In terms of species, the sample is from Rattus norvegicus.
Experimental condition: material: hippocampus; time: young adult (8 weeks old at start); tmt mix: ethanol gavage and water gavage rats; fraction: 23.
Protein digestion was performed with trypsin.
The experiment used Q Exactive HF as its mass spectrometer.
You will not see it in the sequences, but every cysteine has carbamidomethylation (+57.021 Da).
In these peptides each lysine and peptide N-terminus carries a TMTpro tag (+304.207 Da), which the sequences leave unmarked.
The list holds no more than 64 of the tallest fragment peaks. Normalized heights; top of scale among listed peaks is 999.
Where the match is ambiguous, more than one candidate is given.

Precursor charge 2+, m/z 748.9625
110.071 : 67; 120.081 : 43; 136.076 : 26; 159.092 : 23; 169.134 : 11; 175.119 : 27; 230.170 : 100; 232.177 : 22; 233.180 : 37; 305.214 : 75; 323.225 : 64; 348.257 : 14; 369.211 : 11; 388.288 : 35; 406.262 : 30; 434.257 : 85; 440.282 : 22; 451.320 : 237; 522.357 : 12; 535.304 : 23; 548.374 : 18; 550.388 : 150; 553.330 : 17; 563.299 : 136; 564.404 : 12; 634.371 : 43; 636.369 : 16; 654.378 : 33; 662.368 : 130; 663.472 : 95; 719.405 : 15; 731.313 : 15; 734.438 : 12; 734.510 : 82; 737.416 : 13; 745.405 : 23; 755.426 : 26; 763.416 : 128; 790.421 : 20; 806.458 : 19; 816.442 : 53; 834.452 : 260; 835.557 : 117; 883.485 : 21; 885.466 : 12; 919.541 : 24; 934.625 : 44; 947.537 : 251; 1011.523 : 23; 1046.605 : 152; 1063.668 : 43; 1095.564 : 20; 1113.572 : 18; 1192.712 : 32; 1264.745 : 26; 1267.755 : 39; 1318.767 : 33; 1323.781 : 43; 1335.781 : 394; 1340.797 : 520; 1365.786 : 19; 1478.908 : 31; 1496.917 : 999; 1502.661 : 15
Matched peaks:
y1 +K: 451.320
y2 +V: 550.388
y3 +I: 663.472
y4 +A: 734.510
y5 +T: 835.557
y6 +V: 934.625
y7 +E: 1063.668
b1 +E: 434.257
b2 +E: 563.299
b3 +V: 662.368
b4 +T: 763.416
b5 +A: 834.452
b6 +I: 947.537
b7 +V: 1046.605
b4-H2O: 745.405
b5-H2O: 816.442
a1: 406.262
a2: 535.304
a3: 634.371
a5: 806.458
a6: 919.541
parent: 1496.917
whole tag: 305.214
Possible peptides: {"EEVTAIVK": "99%"}
Theoretical neutral mass: 1495.9107 Da; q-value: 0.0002; Neutral mass: 1495.910 Da